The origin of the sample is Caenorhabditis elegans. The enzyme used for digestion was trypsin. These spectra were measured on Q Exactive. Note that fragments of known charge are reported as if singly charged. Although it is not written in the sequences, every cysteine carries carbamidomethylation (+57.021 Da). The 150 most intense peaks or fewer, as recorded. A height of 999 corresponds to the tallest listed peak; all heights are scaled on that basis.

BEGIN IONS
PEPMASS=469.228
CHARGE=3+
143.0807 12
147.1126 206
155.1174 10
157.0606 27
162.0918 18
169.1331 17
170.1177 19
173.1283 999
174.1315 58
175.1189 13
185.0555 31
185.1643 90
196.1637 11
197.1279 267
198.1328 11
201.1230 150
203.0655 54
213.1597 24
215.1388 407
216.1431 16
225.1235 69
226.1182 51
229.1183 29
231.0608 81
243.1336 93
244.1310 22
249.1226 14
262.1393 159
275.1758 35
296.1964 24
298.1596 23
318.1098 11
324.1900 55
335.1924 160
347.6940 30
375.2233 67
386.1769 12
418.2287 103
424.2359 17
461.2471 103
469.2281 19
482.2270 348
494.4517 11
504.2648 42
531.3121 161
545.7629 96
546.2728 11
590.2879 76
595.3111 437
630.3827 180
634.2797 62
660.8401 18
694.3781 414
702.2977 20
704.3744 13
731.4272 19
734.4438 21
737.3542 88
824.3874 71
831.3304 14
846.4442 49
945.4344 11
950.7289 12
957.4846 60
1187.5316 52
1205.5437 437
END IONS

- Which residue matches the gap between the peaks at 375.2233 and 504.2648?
  A difference of 129.0415 is observed; it matches glutamate (E), residue mass 129.0426.

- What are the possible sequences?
  SLDDEDKVELDK [99%]

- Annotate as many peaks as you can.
  147.11	y1
262.14	y2
375.22	y3
504.26	y4
731.43	y6
846.44	y7
545.76	y9 2+
1205.54	y10
201.12	b2
244.13	y2-H2O
957.48	y8-H2O
1187.53	y10-H2O
173.13	a2
469.23	p 3+
174.13	a2 13C

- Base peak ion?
  You are looking at a2 at m/z 173.1283, which corresponds to the first 2 residues (SL), charge 1+, minus CO.

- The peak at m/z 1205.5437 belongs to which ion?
  Ion: y10. m/z: 1205.5437. Corresponds to the last 10 residues (DDEDKVELDK), charge 1+.